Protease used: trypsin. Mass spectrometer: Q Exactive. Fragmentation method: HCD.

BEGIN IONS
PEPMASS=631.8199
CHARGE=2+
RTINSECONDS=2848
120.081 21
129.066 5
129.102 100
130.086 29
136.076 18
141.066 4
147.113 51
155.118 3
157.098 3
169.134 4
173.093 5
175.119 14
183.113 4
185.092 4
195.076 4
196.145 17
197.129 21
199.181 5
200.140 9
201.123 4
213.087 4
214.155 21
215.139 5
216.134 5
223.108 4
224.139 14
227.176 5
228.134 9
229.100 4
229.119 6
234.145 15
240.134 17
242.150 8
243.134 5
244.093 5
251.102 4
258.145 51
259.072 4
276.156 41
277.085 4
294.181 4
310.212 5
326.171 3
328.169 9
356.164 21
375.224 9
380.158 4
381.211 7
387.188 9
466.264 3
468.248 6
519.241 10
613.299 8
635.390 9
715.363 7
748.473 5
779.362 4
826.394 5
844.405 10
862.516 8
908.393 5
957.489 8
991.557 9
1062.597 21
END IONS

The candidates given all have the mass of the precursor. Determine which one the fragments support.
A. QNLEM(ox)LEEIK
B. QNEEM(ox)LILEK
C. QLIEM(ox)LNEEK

C, which is QLIEM(ox)LNEEK. b and y ions matched: 1 for A, 2 for B and 5 for C.

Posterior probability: 0.99
Peak assignments:
mz,ion
129.102,y1-H2O
130.086,y1-NH3
147.113,y1
214.155,a2
224.139,b2-H2O
242.150,b2
258.145,y2-H2O
276.156,y2
387.188,y3-H2O
466.264,b4-H2O
519.241,y4
613.299,b5-H2O
715.363,y6-CH4SO
779.362,y6
844.405,y7-CH4SO
957.489,y8-CH4SO